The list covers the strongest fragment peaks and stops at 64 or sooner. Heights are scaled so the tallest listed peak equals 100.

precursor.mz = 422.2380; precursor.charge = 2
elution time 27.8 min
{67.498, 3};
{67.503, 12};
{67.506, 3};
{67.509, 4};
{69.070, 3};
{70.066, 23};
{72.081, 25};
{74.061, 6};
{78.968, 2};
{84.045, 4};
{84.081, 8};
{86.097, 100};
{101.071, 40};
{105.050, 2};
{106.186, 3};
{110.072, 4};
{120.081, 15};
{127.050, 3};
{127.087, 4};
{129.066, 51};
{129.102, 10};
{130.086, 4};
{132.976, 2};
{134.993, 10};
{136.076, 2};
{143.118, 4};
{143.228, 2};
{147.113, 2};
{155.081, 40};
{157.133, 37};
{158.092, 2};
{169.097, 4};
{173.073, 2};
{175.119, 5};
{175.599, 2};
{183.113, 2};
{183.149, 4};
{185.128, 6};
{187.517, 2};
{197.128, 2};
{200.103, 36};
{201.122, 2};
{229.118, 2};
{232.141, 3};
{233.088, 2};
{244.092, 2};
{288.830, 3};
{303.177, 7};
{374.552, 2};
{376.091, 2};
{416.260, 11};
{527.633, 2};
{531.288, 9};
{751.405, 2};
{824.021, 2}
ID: GAAIDLAGR [0.99]
Mods: none
Mass error: +0.5 ppm
Protein's organism: Priestia megaterium
Neutral mass: 842.461 Da
Residues the ladder does not order: G1-A2
Matched peaks:
ion	m/z
L/I immonium	86.097
a2	101.071
b2	129.066
int AI-28	157.133
y1-17	158.092
y1	175.119
int AI	185.128
b3	200.103
int ID-28	201.122
int ID	229.118
y2	232.141
y3	303.177
y4	416.260
y5	531.288

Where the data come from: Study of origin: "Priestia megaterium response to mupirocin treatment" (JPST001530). The analysed material came from Priestia megaterium NBRC 15308 = ATCC 14581. The sample: strain: NBRC 15308 (ATCC 14581). Proteolysis was carried out with trypsin. The experiment used Q Exactive as its mass spectrometer.